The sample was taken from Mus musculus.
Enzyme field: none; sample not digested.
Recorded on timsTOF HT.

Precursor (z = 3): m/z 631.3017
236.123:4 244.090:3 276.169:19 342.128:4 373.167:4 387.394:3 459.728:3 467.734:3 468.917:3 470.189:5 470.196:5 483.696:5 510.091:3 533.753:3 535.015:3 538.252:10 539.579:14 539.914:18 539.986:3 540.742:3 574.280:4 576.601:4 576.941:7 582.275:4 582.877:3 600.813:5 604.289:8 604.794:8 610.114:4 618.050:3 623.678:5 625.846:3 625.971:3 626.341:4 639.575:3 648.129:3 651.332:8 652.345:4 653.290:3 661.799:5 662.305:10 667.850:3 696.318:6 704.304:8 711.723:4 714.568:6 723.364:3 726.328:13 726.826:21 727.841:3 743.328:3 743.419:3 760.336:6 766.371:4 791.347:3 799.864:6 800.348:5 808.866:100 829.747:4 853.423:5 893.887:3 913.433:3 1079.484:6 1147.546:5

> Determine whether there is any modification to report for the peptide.
None.

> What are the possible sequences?
FKPEDQPHFDIKDEF [confident, 99%]

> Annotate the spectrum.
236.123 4 unknown
244.090 3 unknown
276.169 19 b2
342.128 4 internal-PED
373.167 4 unknown
387.394 3 unknown
459.728 3 unknown
467.734 3 unknown
468.917 3 unknown
470.189 5 internal-PEDQ
470.196 5 unknown
483.696 5 unknown
510.091 3 unknown
533.753 3 unknown
535.015 3 unknown
538.252 10 y4
539.579 14 y13 3+
539.914 18 y13 3+ 13C
539.986 3 unknown
540.742 3 unknown
574.280 4 y9 2+
576.601 4 unknown
576.941 7 unknown
582.275 4 y14 3+
582.877 3 unknown
600.813 5 unknown
604.289 8 unknown
604.794 8 unknown
610.114 4 unknown
618.050 3 unknown
623.678 5 unknown
625.846 3 unknown
625.971 3 unknown
626.341 4 unknown
639.575 3 unknown
648.129 3 unknown
651.332 8 y5
652.345 4 unknown
653.290 3 unknown
661.799 5 unknown
662.305 10 unknown
667.850 3 unknown
696.318 6 unknown
704.304 8 internal-PEDQPH
711.723 4 unknown
714.568 6 unknown
723.364 3 unknown
726.328 13 unknown
726.826 21 unknown
727.841 3 unknown
743.328 3 unknown
743.419 3 unknown
760.336 6 y12 2+
766.371 4 y6
791.347 3 unknown
799.864 6 y13-H2O 2+
800.348 5 y13-NH3 2+
808.866 100 y13 2+
829.747 4 unknown
853.423 5 unknown
893.887 3 unknown
913.433 3 y7
1079.484 6 unknown
1147.546 5 y9